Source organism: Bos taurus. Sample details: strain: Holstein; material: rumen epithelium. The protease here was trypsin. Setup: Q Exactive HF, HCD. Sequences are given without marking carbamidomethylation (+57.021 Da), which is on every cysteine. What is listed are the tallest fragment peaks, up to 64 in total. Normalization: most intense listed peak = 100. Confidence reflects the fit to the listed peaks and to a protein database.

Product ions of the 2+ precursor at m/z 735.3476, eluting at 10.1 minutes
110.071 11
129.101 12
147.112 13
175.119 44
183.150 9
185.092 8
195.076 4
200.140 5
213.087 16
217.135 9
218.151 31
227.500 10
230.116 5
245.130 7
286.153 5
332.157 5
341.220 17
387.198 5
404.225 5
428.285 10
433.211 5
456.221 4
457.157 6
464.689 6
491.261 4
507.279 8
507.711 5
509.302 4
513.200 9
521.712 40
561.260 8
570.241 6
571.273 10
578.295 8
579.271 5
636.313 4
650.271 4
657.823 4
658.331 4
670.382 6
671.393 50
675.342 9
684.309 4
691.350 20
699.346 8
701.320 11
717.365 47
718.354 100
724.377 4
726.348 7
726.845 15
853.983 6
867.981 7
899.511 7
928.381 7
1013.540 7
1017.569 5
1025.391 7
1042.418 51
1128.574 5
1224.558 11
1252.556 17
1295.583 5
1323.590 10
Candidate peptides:
1) (+26.02)-EGEDNSNRNPIAK, 75%
2) none of these, 25%
Measured neutral mass: 1468.681 Da
Annotation:
147.112: y1
218.151: y2
428.285: y4
899.511: y8
1013.540: y9
507.279: y9 2+
1128.574: y10
657.823: y12 2+
213.087: b2
457.157: b4
928.381: b8
464.689: b8 2+
1042.418: b9
521.712: b9 2+
570.241: b10 2+
1252.556: b11
1323.590: b12
129.101: y1-H2O
200.140: y2-H2O
195.076: b2-H2O
1025.391: b9-NH3
513.200: b9-NH3 2+
185.092: a2
1224.558: a11
726.348: precursor-H2O 2+
726.845: precursor-NH3 2+
658.331: y12 2+ 13C